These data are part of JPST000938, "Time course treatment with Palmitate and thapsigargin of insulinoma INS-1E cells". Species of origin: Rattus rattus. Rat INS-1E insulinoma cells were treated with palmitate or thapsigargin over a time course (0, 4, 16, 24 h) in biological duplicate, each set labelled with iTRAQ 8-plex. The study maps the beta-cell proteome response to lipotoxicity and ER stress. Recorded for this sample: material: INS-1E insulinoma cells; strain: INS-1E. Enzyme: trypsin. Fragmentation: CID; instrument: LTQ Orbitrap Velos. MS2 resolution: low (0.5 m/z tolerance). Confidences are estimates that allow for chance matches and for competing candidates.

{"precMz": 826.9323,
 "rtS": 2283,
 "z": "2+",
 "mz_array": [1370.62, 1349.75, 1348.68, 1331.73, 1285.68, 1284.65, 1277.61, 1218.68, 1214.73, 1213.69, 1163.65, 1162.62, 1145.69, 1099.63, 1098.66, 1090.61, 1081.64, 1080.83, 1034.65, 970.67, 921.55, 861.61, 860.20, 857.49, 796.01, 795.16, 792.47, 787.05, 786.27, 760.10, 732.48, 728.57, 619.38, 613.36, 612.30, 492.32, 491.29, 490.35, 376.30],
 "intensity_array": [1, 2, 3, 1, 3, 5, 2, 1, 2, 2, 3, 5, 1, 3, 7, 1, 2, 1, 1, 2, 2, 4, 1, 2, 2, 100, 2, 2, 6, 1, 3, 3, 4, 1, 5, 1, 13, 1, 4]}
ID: (+304.21)-ADQIETQQLM(+15.99)R
Probability: 99%
Mods: an iTRAQ 8-plex tag on the N-terminus and oxidation on M10
Calculated mass: 1651.8506 Da
Mass error: -0.3 ppm
Explained intensity: 21%
Bonds covered: 8 of 10
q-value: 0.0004
Order not shown by the fragments: T6-Q7, M10-R11
Annotated peaks: y6 = 792.47; y7 = 921.55; y9 = 1162.62; b1 = 376.30; b2 = 491.29; b3 = 619.38; b4 = 732.48; b5 = 861.61; b7 = 1090.61; b8 = 1218.68; b9 = 1331.73; b2 isotope = 492.32; y9 isotope = 1163.65